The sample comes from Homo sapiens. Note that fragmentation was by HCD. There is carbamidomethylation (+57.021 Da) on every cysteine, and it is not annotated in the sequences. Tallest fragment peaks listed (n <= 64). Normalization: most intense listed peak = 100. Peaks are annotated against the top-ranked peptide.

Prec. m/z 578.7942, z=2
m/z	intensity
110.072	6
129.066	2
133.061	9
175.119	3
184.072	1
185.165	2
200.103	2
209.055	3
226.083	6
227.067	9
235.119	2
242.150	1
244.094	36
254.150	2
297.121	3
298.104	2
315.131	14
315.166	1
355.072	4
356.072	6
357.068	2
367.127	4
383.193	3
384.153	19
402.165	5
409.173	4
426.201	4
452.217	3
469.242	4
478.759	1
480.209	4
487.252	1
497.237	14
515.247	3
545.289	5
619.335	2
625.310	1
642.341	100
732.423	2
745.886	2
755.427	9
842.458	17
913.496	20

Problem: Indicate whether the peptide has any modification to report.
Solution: None to report.

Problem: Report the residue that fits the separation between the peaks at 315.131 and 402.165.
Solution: The observed gap, 87.034, agrees with the residue mass of serine (S), 87.032.

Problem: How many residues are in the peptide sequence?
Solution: 11 residues.

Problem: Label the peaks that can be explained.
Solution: 175.119 y_1, 545.289 y_5, 642.341 y_6, 755.427 y_7, 842.458 y_8, 913.496 y_9, 244.094 b_2, 315.131 b_3, 402.165 b_4, 515.247 b_5, 625.310 y_6-17, 226.083 b_2-18, 227.067 b_2-17, 297.121 b_3-18, 298.104 b_3-17, 384.153 b_4-18, 497.237 b_5-18, 487.252 a_5, 200.103 int(QA)

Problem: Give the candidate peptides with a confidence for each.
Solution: DQASLPPAMAR
Confidence: 99%